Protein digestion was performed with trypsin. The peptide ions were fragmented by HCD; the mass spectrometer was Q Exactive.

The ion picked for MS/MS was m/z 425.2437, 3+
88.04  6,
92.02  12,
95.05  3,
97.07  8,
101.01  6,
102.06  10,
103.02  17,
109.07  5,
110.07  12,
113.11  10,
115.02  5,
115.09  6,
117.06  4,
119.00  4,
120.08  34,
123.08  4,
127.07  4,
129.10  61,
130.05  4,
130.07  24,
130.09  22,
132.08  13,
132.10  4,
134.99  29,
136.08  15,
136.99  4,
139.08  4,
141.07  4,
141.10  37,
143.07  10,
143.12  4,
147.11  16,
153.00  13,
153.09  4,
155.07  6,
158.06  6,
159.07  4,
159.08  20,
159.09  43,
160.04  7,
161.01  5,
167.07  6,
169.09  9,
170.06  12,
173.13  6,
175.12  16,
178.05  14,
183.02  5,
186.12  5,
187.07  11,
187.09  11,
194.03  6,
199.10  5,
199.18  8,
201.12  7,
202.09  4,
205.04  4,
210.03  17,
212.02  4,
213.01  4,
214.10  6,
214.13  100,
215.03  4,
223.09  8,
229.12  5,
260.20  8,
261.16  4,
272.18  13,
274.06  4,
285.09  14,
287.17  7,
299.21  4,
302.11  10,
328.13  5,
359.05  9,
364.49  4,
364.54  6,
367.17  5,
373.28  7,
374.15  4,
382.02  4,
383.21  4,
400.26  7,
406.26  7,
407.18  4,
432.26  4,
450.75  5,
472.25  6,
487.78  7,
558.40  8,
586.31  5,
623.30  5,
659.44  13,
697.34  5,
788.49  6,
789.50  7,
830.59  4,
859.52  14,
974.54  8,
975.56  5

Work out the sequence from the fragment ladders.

A neutral mass of 1272.709 Da follows from the precursor at m/z 425.2437 with charge 3+.

The y series is read from the C-terminus and starts from water plus a proton (19.018):
y1 147.11: +128.09 = K
y2 260.20: +113.09 = L/I
y3 373.28: +113.08 = L/I
y5 558.40: +185.12 = possibly G + K (order not shown)
y6 659.44: +101.04 = T
y7 788.49: +129.05 = E
y8 859.52: +71.03 = A
y9 974.54: +115.02 = D
Remainder from the last y ion to MH+: 299.18 = possibly L/I + W (order not shown)

That gives [299.18]DAET[185.12]LLK; these steps do not settle the rest. Read L as L or I.

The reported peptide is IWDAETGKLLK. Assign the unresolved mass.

IW weighs 299.163, for the gap of 299.18.
GK weighs 185.116, for the gap of 185.12.
Total: 1272.708 Da calculated, 1272.709 Da from the precursor.

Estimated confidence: 0.99
Identified fragments: 147.11 y1+ +K | 260.20 y2+ +L | 373.28 y3+ +L | 558.40 y5+ +GK | 659.44 y6+ +T | 788.49 y7+ +E | 859.52 y8+ +A | 974.54 y9+ +D | 487.78 y9++ | 129.10 y1-H2O+ | 130.09 y1-NH3+ | 272.18 a2+ | 88.04 imm D | 102.06 imm E | 159.09 imm W